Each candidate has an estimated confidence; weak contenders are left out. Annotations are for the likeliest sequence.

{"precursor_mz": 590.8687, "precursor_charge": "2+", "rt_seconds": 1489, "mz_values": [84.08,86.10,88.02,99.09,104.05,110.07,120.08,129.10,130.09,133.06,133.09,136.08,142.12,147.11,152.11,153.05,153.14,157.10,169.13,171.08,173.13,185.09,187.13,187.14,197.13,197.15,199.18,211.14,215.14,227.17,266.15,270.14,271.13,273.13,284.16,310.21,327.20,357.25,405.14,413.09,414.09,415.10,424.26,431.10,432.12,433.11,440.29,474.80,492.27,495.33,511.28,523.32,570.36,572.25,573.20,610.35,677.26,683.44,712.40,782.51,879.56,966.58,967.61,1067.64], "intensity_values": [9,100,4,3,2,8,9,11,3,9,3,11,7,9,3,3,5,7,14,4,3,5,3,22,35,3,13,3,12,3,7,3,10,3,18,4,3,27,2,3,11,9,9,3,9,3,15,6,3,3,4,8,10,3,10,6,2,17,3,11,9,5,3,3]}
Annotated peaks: 147.11: y1, 357.25: y3, 570.36: y5, 683.44: y6, 782.51: y7, 879.56: y8, 440.29: y8 2+, 1067.64: y10, 215.14: b2, 129.10: y1-H2O, 130.09: y1-NH3, 474.80: y9-H2O 2+, 197.13: b2-H2O, 284.16: b3-H2O, 187.14: a2, 157.10: int SP-CO, 185.09: int SP, 211.14: int PL, 310.21: int PVI, 327.20: int VIN, 424.26: int PVIN, 523.32: int PVINV, 84.08: imm K-NH3, 86.10: imm L/I
Proposed peptide: ITSPVINVPLK
Estimated probability: 99%
Could also be: none found
Mods: none | Elemental formula: C55H97N13O15 | Calculated mass: 1179.7227 Da | Precursor mass error: +0.1 ppm | Matched intensity: 62% | Backbone bonds with an ion: 8 of 10 | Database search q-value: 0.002 | Measured neutral mass: 1179.723 Da

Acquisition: Organism of origin: Homo sapiens. Tissue pulverised and lysed; HLA class I complexes immunopurified with W6/32 antibody on Protein G; peptides eluted in 10% acetic acid; offline RP-HPLC into 11 pooled fractions; nano LC-MS/MS on Q Exactive, label-free. Recorded for this sample: material: kidney tumour tissue; clinical group: renal cell carcinoma; extract: HLA class I immunopeptides (W6/32 immunoprecipitation); fraction: 4. Proteolytic digestion was not part of the sample preparation. Which instrument? Q Exactive HF.